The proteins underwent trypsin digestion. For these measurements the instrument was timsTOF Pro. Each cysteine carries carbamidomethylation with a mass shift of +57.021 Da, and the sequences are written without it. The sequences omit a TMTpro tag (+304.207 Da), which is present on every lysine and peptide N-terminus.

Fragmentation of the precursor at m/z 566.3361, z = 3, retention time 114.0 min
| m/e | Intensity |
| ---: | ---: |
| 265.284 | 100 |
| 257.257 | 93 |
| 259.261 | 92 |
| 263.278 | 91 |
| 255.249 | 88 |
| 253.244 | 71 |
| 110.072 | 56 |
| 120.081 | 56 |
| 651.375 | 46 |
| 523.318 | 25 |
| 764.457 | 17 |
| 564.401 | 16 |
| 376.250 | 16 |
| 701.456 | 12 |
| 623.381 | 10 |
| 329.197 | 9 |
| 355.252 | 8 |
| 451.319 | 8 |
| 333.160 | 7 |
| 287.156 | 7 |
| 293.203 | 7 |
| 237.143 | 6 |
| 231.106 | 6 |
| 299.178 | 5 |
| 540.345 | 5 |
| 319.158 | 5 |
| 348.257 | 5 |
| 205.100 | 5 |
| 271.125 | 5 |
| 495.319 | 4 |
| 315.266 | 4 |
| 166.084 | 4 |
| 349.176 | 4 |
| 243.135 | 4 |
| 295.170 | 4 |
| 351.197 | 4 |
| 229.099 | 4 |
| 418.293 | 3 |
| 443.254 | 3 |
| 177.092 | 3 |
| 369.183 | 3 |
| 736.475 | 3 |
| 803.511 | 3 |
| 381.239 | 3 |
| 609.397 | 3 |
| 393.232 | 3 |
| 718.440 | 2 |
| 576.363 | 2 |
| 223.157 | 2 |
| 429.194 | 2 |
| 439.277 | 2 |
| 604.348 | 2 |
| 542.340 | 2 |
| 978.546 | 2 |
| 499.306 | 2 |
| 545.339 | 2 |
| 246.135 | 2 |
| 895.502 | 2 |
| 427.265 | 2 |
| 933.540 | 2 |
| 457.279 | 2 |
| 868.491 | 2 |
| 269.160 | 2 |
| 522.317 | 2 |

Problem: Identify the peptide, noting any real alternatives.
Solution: AFQIMTHLK
Conf.: 99%

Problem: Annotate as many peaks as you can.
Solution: y1 = 451.319 | y2 = 564.401 | y3 = 701.456 | y5 = 933.540 | b1 = 376.250 | b2 = 523.318 | b3 = 651.375 | b4 = 764.457 | b5 = 895.502 | b6-H2O = 978.546 | a1 = 348.257 | a2 = 495.319 | a3 = 623.381 | immonium H = 110.072 | immonium F = 120.081